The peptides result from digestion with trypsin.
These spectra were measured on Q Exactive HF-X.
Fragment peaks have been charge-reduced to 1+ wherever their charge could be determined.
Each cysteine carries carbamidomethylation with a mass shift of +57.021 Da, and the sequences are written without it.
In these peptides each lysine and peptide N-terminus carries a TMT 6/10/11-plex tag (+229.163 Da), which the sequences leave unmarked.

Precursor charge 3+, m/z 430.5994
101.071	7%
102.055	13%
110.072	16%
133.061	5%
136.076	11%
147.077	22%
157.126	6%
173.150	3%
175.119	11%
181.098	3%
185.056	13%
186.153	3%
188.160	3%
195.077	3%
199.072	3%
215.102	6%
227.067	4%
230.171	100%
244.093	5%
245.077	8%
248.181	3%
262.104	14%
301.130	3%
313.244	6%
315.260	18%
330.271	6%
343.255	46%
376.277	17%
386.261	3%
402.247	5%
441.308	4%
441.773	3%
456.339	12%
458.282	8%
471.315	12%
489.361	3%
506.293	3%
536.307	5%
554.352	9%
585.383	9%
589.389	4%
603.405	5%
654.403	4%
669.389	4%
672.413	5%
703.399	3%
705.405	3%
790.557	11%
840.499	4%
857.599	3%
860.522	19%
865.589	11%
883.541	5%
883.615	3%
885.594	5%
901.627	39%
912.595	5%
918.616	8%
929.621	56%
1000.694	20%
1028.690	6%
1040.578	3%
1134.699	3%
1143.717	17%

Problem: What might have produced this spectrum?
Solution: IQTKVDQ [good]

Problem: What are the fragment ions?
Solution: 101.07 [imm Q], 147.08 [y1], 230.17 [whole tag], 244.09 [y2-H2O], 245.08 [y2-NH3], 262.10 [y2], 315.26 [a1], 343.26 [b1], 471.32 [b2], 554.35 [b3-H2O], 901.63 [a4], 912.60 [b4-NH3], 929.62 [b4], 1000.69 [a5], 1028.69 [b5], 1143.72 [b6]

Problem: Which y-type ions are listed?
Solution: y1 and y2.

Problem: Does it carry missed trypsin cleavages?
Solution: Yes; the enzyme missed 1, after K4.

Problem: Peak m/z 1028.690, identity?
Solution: m/z: 1028.690 | Ion: b5 | Description: the first 5 residues (IQTKV), charge 1+